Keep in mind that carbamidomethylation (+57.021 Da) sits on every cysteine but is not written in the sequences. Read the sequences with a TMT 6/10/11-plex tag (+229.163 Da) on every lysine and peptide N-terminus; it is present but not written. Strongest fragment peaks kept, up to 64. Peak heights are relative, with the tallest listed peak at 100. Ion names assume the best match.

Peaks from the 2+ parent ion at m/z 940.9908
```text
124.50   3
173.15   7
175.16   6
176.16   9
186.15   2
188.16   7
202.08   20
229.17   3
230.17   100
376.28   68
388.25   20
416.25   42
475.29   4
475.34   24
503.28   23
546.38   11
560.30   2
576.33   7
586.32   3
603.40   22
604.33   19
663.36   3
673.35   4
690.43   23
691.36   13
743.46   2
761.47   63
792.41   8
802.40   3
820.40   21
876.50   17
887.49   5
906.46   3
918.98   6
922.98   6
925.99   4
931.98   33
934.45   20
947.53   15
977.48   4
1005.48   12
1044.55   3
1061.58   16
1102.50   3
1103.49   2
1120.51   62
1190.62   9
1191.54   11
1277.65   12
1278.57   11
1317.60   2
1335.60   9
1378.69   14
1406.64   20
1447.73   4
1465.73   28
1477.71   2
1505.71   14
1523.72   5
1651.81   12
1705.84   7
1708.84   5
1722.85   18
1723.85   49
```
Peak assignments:
376.28 y1 +K
475.34 y2 +V
546.38 y3 +A
603.40 y4 +G
690.43 y5 +S
761.47 y6 +A
876.50 y7 +D
947.53 y8 +A
1061.58 y9 +N
1190.62 y10 +E
1277.65 y11 +S
1378.69 y12 +T
1465.73 y13 +S
416.25 b1 +W
503.28 b2 +S
604.33 b3 +T
691.36 b4 +S
820.40 b5 +E
934.45 b6 +N
1005.48 b7 +A
1120.51 b8 +D
1191.54 b9 +A
1278.57 b10 +S
1335.60 b11 +G
1406.64 b12 +A
1505.71 b13 +V
743.46 y6-H2O
1044.55 y9-NH3
1447.73 y13-H2O
586.32 b3-H2O
673.35 b4-H2O
802.40 b5-H2O
1102.50 b8-H2O
1103.49 b8-NH3
1317.60 b11-H2O
388.25 a1
475.29 a2
576.33 a3
663.36 a4
792.41 a5
906.46 a6
977.48 a7
1477.71 a13
931.98 precursor-H2O++
230.17 tag ion
Sequences that fit:
#1 WSTSENADASGAVK: very strong, 99%
Calculated mass: 1879.9682 Da

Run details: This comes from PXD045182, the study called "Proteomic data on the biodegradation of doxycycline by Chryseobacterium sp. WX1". The sample comes from Chryseobacterium sp. P567. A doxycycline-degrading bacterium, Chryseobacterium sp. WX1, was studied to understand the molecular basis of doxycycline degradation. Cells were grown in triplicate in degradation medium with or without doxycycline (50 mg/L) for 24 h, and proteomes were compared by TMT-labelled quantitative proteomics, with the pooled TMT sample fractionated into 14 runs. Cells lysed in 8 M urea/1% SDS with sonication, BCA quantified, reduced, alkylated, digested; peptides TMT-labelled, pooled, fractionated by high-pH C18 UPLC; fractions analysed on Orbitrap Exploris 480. Conditions of this sample: strain: WX1; material: cells; time: 24 h; medium: doxycycline degradation medium. Protease used: trypsin. The instrument in this experiment was Orbitrap Exploris 480; ions were fragmented by HCD.